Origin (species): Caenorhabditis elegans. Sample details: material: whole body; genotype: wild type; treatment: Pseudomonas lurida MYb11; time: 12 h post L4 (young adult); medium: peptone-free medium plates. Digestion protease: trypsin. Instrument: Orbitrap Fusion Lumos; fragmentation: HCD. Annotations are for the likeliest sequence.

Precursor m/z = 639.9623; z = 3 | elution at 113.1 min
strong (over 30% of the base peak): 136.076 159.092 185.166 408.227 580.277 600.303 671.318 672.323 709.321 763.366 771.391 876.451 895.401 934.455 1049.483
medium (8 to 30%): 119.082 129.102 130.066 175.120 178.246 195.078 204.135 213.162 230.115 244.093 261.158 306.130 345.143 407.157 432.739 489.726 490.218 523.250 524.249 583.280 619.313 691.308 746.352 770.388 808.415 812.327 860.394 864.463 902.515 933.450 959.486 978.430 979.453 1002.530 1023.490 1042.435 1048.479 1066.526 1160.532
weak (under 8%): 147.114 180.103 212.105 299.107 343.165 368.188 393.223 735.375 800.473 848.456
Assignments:
* 129.102 = y1-H2O
* 136.076 = imm Y
* 147.114 = y1
* 159.092 = imm W
* 204.135 = y2
* 244.093 = internal-NE
* 261.158 = y3
* 343.165 = internal-EVN
* 407.157 = internal-NEY
* 408.227 = y4
* 523.250 = y5
* 580.277 = y6
* 583.280 = b5-NH3
* 600.303 = b5
* 691.308 = y7-H2O
* 709.321 = y7
* 735.375 = a6
* 763.366 = b6
* 848.456 = a7
* 876.451 = b7
* 895.401 = y8
* 959.486 = b8-CH4SO
* 1023.490 = b8
* 1042.435 = y9
Likeliest peptide: KEVNEYLM[Oxidation]WEGDFGGK
Estimated probability: 0.99
Chemical formula: C86H124N20O28S
Explained intensity: 50%
Source protein: Probable elongation factor 1-gamma (eef-1G, P54412)
Protein positions: 374-389
Species: Caenorhabditis elegans
Observed mass: 1916.865 Da